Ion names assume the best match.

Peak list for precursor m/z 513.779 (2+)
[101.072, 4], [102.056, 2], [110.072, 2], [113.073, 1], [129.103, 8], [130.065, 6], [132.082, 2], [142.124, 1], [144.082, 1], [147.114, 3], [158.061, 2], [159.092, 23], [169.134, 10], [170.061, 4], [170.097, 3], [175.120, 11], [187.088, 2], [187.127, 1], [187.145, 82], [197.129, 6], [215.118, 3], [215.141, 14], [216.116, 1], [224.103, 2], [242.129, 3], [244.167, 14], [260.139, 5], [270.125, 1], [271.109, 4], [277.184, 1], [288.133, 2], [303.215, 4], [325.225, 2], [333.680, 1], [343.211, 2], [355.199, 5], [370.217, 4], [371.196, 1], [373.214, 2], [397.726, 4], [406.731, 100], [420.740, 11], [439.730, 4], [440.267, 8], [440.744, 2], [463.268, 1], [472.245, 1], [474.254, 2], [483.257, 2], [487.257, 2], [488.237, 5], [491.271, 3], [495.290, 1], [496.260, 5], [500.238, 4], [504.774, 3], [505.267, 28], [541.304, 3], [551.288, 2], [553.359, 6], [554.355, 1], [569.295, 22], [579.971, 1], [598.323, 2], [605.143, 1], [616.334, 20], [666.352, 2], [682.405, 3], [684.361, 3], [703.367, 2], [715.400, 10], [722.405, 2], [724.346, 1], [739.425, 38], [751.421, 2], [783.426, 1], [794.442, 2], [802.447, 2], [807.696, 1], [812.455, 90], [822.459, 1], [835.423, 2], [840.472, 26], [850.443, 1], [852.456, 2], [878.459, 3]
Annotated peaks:
102.06 E immonium
110.07 H immonium
159.09 W immonium
175.12 y1
260.14 a2
270.13 b2-H2O
277.18 y4^2
288.13 b2
303.22 y2
370.22 y6^2
420.74 y7^2
504.77 precursor-H2O^2
505.27 precursor-NH3^2
553.36 y4
682.41 y5
722.41 y6-NH3
724.35 b6
739.43 y6
822.46 y7-H2O
840.47 y7
First choice: WTGELHKR
Confidence in the match: firm, 99%
Calculated monoisotopic mass: 1025.5407 Da; Intensity explained: 26%; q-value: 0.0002

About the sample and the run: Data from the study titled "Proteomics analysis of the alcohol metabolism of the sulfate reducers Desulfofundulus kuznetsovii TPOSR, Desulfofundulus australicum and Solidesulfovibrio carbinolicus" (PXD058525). Recorded for this sample: material: cells; genotype: wild type; treatment: electron donor: methanol; dose: 20 mM; medium: sulfate basal medium with cobalt and vitamin B12; time: mid-exponential phase. The protein sample was treated with trypsin for digestion. Acquisition: HCD on Orbitrap Exploris 480.